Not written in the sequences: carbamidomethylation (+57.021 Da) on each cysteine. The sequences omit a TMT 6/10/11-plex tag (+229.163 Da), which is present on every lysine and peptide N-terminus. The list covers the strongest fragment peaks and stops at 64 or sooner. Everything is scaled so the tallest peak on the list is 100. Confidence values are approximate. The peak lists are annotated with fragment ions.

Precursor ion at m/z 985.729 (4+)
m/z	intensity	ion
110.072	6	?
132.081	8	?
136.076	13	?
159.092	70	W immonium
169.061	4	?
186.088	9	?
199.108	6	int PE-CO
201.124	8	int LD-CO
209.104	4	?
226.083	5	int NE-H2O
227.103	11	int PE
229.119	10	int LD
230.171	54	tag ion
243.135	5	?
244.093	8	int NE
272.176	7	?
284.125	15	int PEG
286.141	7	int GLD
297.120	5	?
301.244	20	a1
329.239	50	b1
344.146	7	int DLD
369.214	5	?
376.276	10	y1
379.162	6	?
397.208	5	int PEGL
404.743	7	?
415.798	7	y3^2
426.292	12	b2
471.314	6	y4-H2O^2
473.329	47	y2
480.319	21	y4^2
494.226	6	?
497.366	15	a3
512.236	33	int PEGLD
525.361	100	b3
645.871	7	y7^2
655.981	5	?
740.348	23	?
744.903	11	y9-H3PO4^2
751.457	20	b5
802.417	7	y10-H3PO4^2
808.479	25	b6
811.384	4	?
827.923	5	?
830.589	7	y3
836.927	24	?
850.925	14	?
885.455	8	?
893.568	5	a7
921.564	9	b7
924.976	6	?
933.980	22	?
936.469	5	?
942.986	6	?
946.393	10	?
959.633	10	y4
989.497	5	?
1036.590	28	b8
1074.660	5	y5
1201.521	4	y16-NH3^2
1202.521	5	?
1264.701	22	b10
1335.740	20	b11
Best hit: VPVPEGLDLDAWINEPPS[Phospho]DS[Phospho]ESEDEKPK (prob. 0.90) or VPVPEGLDLDAWINEPPS[Phospho]DSES[Phospho]EDEKPK (prob. 0.10)
Same sequence; the site is what is uncertain.
Mods: phosphorylation on S18 and phosphorylation on S20; Elemental formula: C159[13C]12H268N35[15N]3O63P2; Matched intensity: 75%; Bonds covered: 15 of 27; Taxon: Mus musculus; Measured neutral mass: 3938.887 Da; Order not shown by the fragments: P4-E5, L9-D10, W12-E21, S22-E23

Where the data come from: The sample originates from Mus musculus. Sample details: strain: C57BL/6J; material: pancreatic islets.